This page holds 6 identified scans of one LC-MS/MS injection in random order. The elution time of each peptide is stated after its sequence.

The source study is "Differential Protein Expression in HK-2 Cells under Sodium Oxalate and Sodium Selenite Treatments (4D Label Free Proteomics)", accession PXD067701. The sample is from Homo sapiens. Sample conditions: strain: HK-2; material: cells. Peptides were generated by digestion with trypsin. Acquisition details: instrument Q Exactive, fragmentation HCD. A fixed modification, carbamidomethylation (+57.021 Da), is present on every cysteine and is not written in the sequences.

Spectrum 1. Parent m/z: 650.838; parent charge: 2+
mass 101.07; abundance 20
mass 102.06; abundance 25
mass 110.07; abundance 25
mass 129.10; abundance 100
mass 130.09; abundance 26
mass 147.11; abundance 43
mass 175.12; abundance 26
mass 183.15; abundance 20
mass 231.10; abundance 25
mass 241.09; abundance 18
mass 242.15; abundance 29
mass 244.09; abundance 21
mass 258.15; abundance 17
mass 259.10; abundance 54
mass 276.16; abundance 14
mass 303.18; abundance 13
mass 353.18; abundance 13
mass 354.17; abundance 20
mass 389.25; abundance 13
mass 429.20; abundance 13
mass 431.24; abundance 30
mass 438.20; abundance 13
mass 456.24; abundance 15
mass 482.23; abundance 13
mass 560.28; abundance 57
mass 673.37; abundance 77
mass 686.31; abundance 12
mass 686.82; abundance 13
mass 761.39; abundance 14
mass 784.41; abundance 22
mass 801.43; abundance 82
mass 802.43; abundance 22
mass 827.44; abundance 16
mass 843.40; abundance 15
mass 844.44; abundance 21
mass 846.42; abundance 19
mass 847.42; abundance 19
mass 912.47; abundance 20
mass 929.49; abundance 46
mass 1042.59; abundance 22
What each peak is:
mz,ion
801.43,y6
673.37,y5
560.28,y4
259.10,b2
929.49,y7
431.24,y3
242.15,int LQ
175.12,y1
231.10,a2
102.06,a1
784.41,y6-NH3
912.47,y7-NH3
354.17,b3-H2O
101.07,immonium Q
241.09,b2-H2O
456.24,y7-H2O++
482.23,b4-H2O
303.18,y2
Peptide call: EELQQLEQQR
P(correct): 99%
Eluted at 20.3 min

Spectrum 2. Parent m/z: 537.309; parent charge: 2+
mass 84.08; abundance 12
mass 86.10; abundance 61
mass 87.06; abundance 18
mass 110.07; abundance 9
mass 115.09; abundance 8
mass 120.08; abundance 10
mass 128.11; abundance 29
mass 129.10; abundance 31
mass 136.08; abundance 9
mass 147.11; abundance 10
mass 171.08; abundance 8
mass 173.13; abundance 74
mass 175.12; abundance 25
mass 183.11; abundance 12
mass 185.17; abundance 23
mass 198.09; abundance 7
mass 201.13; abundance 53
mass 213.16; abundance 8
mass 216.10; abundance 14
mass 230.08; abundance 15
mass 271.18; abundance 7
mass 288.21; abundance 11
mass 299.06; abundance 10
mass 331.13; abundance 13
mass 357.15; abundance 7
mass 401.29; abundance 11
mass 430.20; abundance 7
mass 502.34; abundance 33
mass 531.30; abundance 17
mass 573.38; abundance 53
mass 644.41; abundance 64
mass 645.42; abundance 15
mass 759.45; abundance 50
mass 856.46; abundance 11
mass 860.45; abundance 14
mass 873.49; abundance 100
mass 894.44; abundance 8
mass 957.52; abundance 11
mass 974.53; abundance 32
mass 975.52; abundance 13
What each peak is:
mz,ion
873.49,y8
173.13,a2
644.41,y6
86.10,immonium L/I
573.38,y5
201.13,b2
759.45,y7
502.34,y4
974.53,y9
175.12,y1
87.06,immonium N
230.08,int ND
216.10,int TN
331.13,int TND
183.11,b2-H2O
957.52,y9-NH3
401.29,y3
288.21,y2
856.46,y8-NH3
271.18,y2-NH3
430.20,b4
198.09,int TN-H2O
Peptide call: VTNDAATILR
P(correct): 99%
Eluted at 24.3 min

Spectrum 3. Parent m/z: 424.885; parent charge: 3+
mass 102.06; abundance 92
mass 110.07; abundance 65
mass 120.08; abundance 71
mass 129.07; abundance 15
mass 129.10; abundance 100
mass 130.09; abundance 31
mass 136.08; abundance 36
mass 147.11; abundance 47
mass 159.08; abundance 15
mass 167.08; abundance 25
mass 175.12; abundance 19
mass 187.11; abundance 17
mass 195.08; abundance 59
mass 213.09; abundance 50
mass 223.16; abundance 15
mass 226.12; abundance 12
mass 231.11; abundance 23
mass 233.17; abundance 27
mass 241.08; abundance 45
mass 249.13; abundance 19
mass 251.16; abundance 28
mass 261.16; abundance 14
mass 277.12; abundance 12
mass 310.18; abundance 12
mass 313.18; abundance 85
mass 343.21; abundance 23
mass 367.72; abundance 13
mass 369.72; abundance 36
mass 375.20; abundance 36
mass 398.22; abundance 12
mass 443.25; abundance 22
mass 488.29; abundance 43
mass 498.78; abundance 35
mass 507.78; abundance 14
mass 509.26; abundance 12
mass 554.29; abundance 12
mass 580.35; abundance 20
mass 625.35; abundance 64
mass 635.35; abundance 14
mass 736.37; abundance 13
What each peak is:
mz,ion
129.10,y1-H2O
102.06,a1
313.18,y5++
120.08,immonium F
110.07,immonium H
625.35,y5
147.11,y1
241.08,b2-H2O
488.29,y4
375.20,y3
369.72,y6++
498.78,y8-H2O++
130.09,y1-NH3
251.16,int IH
443.25,y7++
249.13,int EF-CO
223.16,int IH-CO
261.16,y2
507.78,y8++
398.22,int FIH
277.12,int EF
Peptide call: EEEFIHINNK
P(correct): 99%
Eluted at 22.7 min

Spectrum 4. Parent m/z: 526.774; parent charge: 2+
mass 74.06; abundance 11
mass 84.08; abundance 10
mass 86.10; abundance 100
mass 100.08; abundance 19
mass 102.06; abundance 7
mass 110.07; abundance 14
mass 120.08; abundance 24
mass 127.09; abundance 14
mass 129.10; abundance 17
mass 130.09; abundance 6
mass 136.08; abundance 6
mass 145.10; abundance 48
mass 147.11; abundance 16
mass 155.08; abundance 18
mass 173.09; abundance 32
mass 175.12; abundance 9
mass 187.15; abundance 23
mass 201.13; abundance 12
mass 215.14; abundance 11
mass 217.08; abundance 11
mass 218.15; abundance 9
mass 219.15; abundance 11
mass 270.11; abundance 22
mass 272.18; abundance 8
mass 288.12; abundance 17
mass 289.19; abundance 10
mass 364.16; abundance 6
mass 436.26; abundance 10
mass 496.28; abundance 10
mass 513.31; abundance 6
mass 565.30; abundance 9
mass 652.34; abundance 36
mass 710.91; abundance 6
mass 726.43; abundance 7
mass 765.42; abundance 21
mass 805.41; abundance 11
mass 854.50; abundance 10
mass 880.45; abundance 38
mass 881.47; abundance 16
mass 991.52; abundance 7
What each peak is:
mz,ion
86.10,immonium L/I
145.10,a2
880.45,y8
652.34,y6
173.09,b2
120.08,immonium F
270.11,b3-H2O
765.42,y7
155.08,b2-H2O
288.12,b3
129.10,y1-H2O
147.11,y1
201.13,y2-NH3
217.08,int TD
74.06,immonium T
289.19,y3
436.26,y4
84.08,immonium K-NH3
218.15,y2
565.30,y5
102.06,immonium E
130.09,y1-NH3
364.16,int SEF
Peptide call: ATDLSEFAAK
P(correct): 99%
Eluted at 25.4 min

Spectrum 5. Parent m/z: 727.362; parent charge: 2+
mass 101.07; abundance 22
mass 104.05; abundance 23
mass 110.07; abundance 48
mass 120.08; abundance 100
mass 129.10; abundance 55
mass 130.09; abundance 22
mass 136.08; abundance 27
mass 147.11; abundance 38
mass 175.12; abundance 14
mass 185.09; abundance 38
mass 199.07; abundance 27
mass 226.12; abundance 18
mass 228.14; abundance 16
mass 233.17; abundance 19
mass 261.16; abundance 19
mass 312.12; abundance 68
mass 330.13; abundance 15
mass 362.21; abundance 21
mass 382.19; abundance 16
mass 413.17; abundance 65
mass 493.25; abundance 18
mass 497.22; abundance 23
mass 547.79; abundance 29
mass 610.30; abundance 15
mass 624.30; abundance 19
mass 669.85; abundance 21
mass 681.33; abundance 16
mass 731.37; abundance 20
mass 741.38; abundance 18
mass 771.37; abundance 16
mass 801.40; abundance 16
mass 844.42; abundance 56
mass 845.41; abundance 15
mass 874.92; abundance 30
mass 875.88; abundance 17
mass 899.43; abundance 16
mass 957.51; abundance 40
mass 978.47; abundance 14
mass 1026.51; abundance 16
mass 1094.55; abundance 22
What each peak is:
mz,ion
120.08,immonium F
844.42,y6
129.10,y1-H2O
110.07,immonium H
957.51,y7
185.09,a2
147.11,y1
547.79,y8++
136.08,immonium Y
497.22,b4
130.09,y1-NH3
1094.55,y8
669.85,y10++
382.19,int PFH
681.33,y5
610.30,b5
Peptide call: DPFHIYFCNLK
P(correct): 99%
Eluted at 79.8 min

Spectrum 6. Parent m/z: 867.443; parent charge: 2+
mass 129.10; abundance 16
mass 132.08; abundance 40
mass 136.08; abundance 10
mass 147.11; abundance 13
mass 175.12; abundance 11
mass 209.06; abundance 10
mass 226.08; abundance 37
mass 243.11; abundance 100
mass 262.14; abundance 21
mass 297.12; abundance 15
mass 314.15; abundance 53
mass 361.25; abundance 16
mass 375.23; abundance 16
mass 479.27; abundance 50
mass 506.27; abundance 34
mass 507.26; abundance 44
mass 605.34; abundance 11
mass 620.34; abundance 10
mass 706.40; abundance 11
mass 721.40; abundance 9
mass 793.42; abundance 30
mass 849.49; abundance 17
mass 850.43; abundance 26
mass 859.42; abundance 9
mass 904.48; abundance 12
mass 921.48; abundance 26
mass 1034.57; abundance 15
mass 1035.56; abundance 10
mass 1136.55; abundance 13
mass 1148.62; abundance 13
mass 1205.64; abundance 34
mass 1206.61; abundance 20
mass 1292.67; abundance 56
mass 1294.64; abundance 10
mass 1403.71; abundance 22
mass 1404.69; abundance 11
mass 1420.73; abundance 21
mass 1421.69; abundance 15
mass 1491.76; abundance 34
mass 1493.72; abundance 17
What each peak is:
mz,ion
243.11,b2
1292.67,y12
314.15,b3
226.08,b2-NH3
1491.76,y14
1205.64,y11
506.27,y4
793.42,y7
921.48,y8
1403.71,y13-NH3
262.14,y2
1420.73,y13
129.10,y1-H2O
375.23,y3
1034.57,y9
297.12,b3-NH3
1148.62,y10
147.11,y1
605.34,y5
706.40,y6
Peptide call: NQAQSGNIQSTVMLDK
P(correct): 99%
Eluted at 26.2 min